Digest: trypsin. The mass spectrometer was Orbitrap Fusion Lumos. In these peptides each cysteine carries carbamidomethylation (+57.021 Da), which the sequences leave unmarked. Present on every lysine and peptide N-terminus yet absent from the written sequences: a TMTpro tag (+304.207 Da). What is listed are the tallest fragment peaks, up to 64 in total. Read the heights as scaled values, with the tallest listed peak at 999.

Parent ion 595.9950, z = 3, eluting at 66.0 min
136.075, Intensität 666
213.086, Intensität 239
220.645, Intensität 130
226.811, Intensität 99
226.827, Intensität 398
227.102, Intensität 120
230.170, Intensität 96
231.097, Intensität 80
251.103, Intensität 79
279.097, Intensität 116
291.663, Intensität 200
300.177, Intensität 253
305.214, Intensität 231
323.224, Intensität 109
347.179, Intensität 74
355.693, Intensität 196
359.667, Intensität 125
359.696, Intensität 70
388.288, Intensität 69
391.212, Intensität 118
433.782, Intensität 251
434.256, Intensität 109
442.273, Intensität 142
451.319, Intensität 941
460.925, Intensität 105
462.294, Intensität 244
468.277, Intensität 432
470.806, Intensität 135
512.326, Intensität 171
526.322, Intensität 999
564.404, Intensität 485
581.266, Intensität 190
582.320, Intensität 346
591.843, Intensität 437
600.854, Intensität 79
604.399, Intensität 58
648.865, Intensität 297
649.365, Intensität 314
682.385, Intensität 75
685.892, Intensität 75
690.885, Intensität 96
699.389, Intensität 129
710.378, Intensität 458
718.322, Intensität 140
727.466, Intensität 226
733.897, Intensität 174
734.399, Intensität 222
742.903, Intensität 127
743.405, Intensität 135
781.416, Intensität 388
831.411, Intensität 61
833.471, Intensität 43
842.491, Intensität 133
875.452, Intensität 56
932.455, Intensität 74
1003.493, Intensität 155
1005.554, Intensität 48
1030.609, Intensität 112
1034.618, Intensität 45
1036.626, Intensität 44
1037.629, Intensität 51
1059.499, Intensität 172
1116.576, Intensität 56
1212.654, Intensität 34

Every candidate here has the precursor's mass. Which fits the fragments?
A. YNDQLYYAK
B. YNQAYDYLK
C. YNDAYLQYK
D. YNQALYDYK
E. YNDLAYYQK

Option B, YNQAYDYLK. How many b and y ions does each candidate match? 3 for A, 10 for B, 3 for C, 6 for D and 3 for E.

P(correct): 99%
Assignments: 136.075: Imm-Y, 305.214: whole tag, 451.319: y1, 468.277: b1, 564.404: y2, 582.320: b2, 682.385: a3, 710.378: b3, 727.466: y3, 781.416: b4, 842.491: y4, 1005.554: y5, 1059.499: b6